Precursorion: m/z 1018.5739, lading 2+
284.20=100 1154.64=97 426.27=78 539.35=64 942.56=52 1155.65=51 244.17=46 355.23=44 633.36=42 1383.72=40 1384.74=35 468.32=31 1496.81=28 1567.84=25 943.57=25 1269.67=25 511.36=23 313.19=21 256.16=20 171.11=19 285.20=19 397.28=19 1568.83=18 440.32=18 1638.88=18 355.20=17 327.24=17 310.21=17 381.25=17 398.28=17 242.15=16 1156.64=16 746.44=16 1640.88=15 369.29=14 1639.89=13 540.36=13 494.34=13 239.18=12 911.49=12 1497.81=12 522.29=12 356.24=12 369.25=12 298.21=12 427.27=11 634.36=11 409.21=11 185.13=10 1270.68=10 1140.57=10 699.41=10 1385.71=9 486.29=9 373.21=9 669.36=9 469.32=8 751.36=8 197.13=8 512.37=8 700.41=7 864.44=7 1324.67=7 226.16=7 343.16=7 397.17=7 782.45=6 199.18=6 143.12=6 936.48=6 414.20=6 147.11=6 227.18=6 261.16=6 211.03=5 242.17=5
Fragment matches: none
Proposed peptide: no confident match
Measured neutral mass: 2035.133 Da

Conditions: The biological source of the sample is Homo sapiens. Acquired on Q Exactive. Expect fragment mass errors of up to 0.5 m/z.